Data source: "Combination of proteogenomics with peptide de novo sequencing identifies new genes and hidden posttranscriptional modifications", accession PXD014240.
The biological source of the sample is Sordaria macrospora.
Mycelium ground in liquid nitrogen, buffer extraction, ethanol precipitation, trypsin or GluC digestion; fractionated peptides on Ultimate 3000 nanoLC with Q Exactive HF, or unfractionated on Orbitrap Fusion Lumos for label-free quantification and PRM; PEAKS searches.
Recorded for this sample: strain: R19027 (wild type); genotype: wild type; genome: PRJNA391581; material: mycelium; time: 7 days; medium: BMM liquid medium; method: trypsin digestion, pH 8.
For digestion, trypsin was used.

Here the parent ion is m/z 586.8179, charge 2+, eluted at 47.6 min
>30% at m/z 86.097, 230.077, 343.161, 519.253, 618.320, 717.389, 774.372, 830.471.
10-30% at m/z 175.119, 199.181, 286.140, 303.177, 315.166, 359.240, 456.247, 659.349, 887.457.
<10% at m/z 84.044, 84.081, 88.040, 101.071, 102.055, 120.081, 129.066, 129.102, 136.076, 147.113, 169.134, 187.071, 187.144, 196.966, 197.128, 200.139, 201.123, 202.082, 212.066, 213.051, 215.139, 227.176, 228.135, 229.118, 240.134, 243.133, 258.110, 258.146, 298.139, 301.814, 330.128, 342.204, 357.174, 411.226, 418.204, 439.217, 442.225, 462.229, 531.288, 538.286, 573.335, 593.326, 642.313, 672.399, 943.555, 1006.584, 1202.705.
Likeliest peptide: DNLLVVGTADR, very strong
Mods: none
Precursor error: +1.3 ppm
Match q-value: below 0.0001
Source protein: Poly(A)+ RNA export protein (SMACR_05598, A0A8S8ZHL0)
Species: Sordaria macrospora
Neutral mass: 1171.621 Da
Residues whose order the peaks leave open: D1-N2, T8-D10
Peak labels:
- 86.097: imm L/I
- 230.077: b2
- 717.389: y7
- 618.320: y6
- 343.161: b3
- 519.253: y5
- 830.471: y8
- 175.119: y1
- 199.181: internal-LL-CO
- 456.247: b4
- 315.166: a3
- 227.176: internal-LL
- 258.146: internal-VGT
- 943.555: y9
- 200.139: internal-NL-CO
- 187.071: internal-AD
- 213.051: b2-NH3
- 462.229: y4
- 439.217: b4-NH3
- 228.135: internal-NL
- 212.066: b2-H2O
- 88.040: a1
- 538.286: b5-NH3
- 240.134: internal-VGT-H2O
- 202.082: a2